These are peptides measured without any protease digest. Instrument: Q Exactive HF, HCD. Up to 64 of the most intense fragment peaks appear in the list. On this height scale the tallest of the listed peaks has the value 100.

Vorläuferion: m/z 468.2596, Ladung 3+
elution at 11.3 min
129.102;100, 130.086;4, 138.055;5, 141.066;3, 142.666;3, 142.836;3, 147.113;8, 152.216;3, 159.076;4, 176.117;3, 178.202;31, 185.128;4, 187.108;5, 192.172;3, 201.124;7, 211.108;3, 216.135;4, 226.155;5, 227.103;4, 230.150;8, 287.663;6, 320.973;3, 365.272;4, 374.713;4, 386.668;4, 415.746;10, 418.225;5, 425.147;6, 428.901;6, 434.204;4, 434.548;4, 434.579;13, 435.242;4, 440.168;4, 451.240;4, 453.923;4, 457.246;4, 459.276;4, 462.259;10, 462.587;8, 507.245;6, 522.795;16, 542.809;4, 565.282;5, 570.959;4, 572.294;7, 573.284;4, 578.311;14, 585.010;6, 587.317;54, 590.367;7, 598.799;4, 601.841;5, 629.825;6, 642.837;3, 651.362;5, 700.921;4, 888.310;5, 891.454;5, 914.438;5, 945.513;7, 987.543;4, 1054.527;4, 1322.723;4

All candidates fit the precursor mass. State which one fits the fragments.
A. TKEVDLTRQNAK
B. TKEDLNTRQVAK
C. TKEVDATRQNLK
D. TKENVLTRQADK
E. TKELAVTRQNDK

C, namely TKEVDATRQNLK.

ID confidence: 99%
Peak labels: [(129.102, "y1-H2O"), (130.086, "y1-NH3"), (147.113, "y1"), (230.150, "b2"), (415.746, "y7++"), (434.579, "y11+++"), (451.240, "b8++"), (462.259, "parent-H2O+++"), (462.587, "parent-NH3+++"), (522.795, "y9++"), (572.294, "b10++"), (573.284, "b5"), (578.311, "y10-H2O++"), (587.317, "y10++"), (651.362, "y11++"), (945.513, "y8")]